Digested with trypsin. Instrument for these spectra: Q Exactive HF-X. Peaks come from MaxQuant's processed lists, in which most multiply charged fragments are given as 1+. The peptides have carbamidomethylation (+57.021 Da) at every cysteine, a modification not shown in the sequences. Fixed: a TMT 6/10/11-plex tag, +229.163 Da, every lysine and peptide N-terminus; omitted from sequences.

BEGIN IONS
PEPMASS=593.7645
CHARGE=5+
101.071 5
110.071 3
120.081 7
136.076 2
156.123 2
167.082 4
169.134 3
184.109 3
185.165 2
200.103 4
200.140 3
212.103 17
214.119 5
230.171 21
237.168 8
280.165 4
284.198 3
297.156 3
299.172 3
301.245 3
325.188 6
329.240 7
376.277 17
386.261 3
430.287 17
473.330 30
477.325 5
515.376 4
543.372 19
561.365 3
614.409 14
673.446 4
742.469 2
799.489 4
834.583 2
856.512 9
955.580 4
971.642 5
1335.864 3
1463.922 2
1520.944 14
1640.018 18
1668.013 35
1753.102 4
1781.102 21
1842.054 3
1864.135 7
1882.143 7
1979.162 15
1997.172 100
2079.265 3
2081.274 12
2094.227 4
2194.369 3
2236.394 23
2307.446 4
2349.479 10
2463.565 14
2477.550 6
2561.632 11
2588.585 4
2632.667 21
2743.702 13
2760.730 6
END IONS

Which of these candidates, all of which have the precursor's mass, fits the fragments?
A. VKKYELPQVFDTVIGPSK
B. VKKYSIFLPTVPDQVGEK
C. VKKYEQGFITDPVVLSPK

(C)

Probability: 0.99
Peaks accounted for:
Q immonium 101.071
F immonium 120.081
Y immonium 136.076
tag ion 230.171
y2(2+) 237.168
a1 301.245
b1 329.240
y1 376.277
y2 473.330
y4 673.446
b5 1335.864
b6 1463.922
b7 1520.944
a8 1640.018
b8 1668.013
a9 1753.102
b9 1781.102
b10-H2O 1864.135
b10 1882.143
b11-H2O 1979.162
b11 1997.172
b12 2094.227